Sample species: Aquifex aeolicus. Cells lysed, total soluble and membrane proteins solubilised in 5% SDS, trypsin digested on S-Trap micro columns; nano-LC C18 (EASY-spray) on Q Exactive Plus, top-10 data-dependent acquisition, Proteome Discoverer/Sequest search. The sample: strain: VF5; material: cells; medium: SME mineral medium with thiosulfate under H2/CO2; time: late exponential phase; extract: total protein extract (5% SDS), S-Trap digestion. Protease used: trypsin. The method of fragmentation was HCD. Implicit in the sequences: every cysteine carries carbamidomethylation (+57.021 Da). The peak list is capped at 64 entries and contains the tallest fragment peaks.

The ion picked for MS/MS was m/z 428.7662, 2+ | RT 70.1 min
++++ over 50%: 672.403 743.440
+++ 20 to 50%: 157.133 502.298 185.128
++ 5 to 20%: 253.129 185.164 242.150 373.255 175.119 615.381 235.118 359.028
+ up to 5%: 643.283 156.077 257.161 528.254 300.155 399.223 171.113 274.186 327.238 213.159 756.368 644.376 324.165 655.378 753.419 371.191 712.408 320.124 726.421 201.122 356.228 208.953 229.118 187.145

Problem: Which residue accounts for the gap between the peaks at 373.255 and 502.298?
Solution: The interval measures 129.043 and matches glutamate (E), residue mass 129.043.

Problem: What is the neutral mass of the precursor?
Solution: First m/z − 1.00728, then × 2: 855.518 Da.

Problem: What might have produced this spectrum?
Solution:
1. IAGLEVVR, very high, 99%

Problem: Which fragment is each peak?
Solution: {"175.119": "y1", "274.186": "y2", "373.255": "y3", "502.298": "y4", "615.381": "y5", "672.403": "y6", "743.440": "y7", "185.128": "b2", "242.150": "b3", "257.161": "y2-NH3", "356.228": "y3-NH3", "655.378": "y6-NH3", "157.133": "a2", "171.113": "internal GL", "201.122": "internal EV-CO", "229.118": "internal EV", "300.155": "internal GLE", "371.191": "internal AGLE", "399.223": "internal GLEV"}

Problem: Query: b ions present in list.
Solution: b2 and b3.